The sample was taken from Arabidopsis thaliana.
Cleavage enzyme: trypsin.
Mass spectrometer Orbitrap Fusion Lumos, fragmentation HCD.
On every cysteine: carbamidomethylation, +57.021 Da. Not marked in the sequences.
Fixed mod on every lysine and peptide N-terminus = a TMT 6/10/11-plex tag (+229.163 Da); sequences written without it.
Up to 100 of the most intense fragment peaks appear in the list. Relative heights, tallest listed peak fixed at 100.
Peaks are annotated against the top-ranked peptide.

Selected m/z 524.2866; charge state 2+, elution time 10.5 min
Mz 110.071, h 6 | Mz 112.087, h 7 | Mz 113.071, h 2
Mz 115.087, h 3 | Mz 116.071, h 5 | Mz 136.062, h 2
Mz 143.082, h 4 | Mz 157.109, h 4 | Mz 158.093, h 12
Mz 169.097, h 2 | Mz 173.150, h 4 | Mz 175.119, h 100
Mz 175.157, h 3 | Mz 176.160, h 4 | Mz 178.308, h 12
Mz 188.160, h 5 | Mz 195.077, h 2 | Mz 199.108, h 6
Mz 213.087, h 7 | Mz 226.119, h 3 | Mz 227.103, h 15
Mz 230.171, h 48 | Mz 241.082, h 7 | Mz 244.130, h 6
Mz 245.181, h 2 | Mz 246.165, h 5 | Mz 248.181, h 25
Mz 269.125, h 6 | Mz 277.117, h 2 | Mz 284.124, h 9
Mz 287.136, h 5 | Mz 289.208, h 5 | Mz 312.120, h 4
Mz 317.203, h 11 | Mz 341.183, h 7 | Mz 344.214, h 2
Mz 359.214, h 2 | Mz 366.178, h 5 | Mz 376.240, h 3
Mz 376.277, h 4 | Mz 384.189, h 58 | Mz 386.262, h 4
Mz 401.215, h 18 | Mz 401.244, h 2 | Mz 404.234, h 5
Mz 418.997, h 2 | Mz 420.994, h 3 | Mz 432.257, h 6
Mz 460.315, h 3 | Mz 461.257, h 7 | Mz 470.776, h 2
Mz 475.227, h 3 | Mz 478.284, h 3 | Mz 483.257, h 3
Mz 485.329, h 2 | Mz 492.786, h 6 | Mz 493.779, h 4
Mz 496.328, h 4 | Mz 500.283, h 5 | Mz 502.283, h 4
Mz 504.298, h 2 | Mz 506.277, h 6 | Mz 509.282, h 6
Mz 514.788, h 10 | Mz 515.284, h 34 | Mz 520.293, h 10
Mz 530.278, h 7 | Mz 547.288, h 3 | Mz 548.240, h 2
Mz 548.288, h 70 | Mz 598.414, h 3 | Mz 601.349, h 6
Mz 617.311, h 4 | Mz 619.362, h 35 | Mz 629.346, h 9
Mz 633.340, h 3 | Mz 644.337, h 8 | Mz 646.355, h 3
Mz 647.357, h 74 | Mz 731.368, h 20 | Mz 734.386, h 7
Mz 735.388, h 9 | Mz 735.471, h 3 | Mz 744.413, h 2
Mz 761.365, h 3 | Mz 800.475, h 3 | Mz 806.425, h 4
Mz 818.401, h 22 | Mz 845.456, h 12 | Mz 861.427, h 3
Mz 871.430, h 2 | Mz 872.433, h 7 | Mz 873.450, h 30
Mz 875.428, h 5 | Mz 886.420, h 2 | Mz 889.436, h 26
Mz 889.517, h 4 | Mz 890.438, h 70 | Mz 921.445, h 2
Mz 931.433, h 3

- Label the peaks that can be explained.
  175.119 y1 +R
401.215 y3 +PE
500.283 y4 +V
644.337 y6 +GS
731.368 y7 +S
317.203 b1 +S
404.234 b2 +S
461.257 b3 +G
548.288 b4 +S
647.357 b5 +V
744.413 b6 +P
873.450 b7 +E
157.109 y1-H2O
158.093 y1-NH3
287.136 y2-NH3
384.189 y3-NH3
483.257 y4-NH3
530.278 b4-H2O
629.346 b5-H2O
289.208 a1
376.240 a2
520.293 a4
619.362 a5
845.456 a7
515.284 parent-H2O++
199.108 int. PE-CO
226.119 int. GSV-H2O
227.103 int. PE
244.130 int. GSV
341.183 int. GSVP
112.087 immonium R-NH3
230.171 cleaved tag

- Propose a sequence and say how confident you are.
  SSGSVPER
Probability correct: 0.99

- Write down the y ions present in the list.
  y1, y3, y4, y6 and y7.

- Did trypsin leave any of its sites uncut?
  Count: 0.